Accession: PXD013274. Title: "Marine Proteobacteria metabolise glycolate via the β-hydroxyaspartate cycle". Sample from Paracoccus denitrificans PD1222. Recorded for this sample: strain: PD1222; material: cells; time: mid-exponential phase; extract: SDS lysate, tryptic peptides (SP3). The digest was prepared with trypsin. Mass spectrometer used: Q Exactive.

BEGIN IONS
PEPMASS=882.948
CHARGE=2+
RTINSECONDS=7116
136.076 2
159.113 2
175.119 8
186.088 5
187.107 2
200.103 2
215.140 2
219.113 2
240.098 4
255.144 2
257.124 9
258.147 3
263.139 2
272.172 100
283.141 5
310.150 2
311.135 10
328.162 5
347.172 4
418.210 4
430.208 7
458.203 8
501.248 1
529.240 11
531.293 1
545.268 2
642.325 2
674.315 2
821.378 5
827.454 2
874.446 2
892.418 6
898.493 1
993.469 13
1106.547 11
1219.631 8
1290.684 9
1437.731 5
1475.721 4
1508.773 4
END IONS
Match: QGAAFALLTAFEASDPR (prob. 0.99)
Mods: none
Elemental formula: C79H121N21O25
Calculated monoisotopic mass: 1763.8842 Da
Intensity explained: 85%
Backbone bonds with an ion: 12 of 16
Protein: Transcriptional regulator, TetR family (Pden_4645, A1BB12)
Stretches of unproven order: Q1-G2, F5-A6, A13-D15
Peak labels: 175.12 (y1), 186.09 (b2), 200.10 (internal GAA), 215.14 (internal LT), 219.11 (internal AF), 240.10 (b3-NH3), 255.14 (y2-NH3), 257.12 (b3), 272.17 (y2), 310.15 (b4-H2O), 311.14 (b4-NH3), 328.16 (b4), 347.17 (internal GAAF), 458.20 (b5-NH3), 529.24 (b6-NH3), 545.27 (y5), 642.33 (b7-NH3), 674.32 (y6), 821.38 (y7), 874.45 (precursor-NH3++), 892.42 (y8), 993.47 (y9), 1106.55 (y10), 1219.63 (y11), 1437.73 (y13), 1475.72 (b15-H2O), 1508.77 (y14)